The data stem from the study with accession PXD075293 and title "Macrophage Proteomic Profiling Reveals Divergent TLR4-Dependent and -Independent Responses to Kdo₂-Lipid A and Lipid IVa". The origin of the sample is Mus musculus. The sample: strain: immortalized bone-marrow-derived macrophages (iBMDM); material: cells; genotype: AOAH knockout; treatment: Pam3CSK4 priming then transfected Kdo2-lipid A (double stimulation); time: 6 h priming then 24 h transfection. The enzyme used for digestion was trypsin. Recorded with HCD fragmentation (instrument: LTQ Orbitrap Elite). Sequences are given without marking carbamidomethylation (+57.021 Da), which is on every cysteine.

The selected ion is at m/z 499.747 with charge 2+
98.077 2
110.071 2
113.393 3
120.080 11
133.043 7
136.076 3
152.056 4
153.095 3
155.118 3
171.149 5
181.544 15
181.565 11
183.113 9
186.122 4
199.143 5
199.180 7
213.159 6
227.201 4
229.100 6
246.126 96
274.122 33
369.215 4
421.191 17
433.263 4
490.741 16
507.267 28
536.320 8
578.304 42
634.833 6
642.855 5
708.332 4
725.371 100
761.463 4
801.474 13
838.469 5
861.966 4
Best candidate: CLFAGFQR
Assignment confidence: 98%
Mods: only the fixed ones | Theoretical neutral mass: 997.4804 Da | Share of listed intensity explained: 70% | Protein: Heterogeneous nuclear ribonucleoprotein U (Hnrnpu, Q8VEK3) | Cleavage: one end was not made by the enzyme | Residues whose order the peaks leave open: C1-L2, G5-R8
Peaks accounted for: imm F = 120.08 | a1 = 133.04 | a2 = 246.13 | b2 = 274.12 | b3 = 421.19 | precursor-H2O²⁺ = 490.74 | y4 = 507.27 | y5 = 578.30 | y6 = 725.37